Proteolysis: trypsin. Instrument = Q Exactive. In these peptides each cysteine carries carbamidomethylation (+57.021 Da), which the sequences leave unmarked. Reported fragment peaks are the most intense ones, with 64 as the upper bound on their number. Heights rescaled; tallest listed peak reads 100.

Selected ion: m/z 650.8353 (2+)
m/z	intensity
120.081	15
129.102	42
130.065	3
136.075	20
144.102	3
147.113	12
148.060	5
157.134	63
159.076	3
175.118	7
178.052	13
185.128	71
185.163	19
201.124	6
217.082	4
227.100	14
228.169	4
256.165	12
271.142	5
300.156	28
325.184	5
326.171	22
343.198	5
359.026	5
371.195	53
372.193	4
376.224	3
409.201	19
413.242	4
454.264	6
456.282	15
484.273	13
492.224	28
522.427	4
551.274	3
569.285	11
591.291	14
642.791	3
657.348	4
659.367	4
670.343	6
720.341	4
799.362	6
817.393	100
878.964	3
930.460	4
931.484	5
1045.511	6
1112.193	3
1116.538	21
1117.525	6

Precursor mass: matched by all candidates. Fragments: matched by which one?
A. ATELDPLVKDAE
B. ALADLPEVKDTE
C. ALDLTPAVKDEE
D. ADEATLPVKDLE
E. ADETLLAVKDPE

B; ALADLPEVKDTE. b and y ion matches: 2 for A, 13 for B, 5 for C, 1 for D and 1 for E.

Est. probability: 0.99
Assigned peaks: 148.06 is y1; 157.13 is a2; 185.13 is b2; 217.08 is int DT; 227.10 is int PE; 228.17 is a3; 256.17 is b3; 300.16 is int LAD; 326.17 is int DLP; 343.20 is a4; 371.20 is b4; 409.20 is y7^2; 454.26 is int PEVK; 456.28 is a5; 484.27 is b5; 492.22 is y4; 591.29 is y5; 670.34 is int PEVKDT; 720.34 is y6; 817.39 is y7; 930.46 is y8; 1045.51 is y9; 1116.54 is y10